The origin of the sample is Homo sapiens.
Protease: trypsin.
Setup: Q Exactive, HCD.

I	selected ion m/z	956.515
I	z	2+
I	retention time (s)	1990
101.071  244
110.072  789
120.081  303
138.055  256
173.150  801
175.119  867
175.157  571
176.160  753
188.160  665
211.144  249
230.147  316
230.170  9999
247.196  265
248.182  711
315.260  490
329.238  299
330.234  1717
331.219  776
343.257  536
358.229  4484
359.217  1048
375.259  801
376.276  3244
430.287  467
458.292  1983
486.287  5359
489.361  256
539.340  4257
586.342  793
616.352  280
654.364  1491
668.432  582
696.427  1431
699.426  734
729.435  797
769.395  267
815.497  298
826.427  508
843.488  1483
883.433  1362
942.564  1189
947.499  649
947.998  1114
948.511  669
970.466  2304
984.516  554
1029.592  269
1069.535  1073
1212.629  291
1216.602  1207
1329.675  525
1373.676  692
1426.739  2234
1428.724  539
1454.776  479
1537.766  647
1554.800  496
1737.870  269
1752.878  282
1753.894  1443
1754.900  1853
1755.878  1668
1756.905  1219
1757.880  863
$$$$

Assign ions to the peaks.
376.276 y1 +K[TMT6plex] | 539.340 y2 +Y | 654.364 y3 +D | 769.395 y4 +D | 883.433 y6 +GG | 970.466 y7 +S | 1069.535 y8 +V | 1216.602 y9 +F | 1329.675 y10 +L | 1426.739 y11 +P | 1554.800 y12 +Q | 358.229 b1 +[TMT6plex]-Q | 486.287 b2 +Q | 696.427 b4 +PL | 843.488 b5 +F | 942.564 b6 +V | 1029.592 b7 +S | 1373.676 b11 | 1537.766 y12-NH3 | 330.234 a1 | 458.292 a2 | 668.432 a4 | 815.497 a5 | 947.499 precursor-H2O 2+ | 947.998 precursor-NH3 2+ | 211.144 PL internal | 101.071 immonium Q | 120.081 immonium F | 230.170 intact tag

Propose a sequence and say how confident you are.
[TMT6plex]-QQPLFVSGGDDYK[TMT6plex]
Probability correct: 99%
Could also be: none found

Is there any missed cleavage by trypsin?
There are none.

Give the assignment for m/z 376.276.
That peak, m/z 376.276, is y1: the last residue (K), charge 1+.